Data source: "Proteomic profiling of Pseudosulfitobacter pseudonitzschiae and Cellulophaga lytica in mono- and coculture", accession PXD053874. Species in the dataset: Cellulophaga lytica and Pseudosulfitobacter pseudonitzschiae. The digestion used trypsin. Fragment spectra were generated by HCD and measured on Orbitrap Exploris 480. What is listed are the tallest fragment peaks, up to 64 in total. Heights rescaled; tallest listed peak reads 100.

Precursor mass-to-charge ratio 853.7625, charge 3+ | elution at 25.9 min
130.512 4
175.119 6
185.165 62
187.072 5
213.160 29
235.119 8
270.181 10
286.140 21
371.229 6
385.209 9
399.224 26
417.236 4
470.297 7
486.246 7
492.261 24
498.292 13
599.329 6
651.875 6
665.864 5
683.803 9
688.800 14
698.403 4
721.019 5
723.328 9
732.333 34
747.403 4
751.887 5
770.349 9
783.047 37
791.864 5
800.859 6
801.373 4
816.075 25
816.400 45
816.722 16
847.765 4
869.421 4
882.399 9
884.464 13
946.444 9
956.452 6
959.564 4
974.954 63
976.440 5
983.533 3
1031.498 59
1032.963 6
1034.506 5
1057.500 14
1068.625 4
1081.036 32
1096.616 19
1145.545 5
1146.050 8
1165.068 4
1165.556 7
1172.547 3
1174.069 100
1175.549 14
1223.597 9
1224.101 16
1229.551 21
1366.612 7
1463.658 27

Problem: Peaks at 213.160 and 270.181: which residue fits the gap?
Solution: Peak-to-peak difference 57.021; matches glycine (G), residue mass 57.021.

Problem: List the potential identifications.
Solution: IVGEVLGKYHPHGDTSVYDSMVR
Confidence in the match: 0.99

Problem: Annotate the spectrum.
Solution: 175.119 y1, 185.165 a2, 187.072 int(GE), 213.160 b2, 235.119 int(HP), 270.181 b3, 286.140 int(VGE), 371.229 a4, 385.209 int(VGEV), 399.224 b4, 470.297 a5, 486.246 int(GKYH), 492.261 y4, 498.292 b5, 665.864 b12++, 683.803 y12++, 723.328 y13-H2O++, 732.333 y13++, 751.887 b14++, 770.349 y6, 783.047 y21+++, 791.864 y14-H2O++, 800.859 y14++, 847.765 parent-H2O+++, 869.421 y7, 882.399 y15++, 946.444 y16++, 956.452 y8, 959.564 b9, 974.954 y17++, 1031.498 y18++, 1034.506 b19++, 1057.500 y9, 1068.625 a10, 1081.036 y19++, 1096.616 b10, 1145.545 y20++, 1146.050 y20++ isotope, 1165.068 y21-H2O++, 1165.556 y21-NH3++, 1174.069 y21++, 1223.597 y22++, 1224.101 y22++ isotope, 1229.551 y11, 1366.612 y12, 1463.658 y13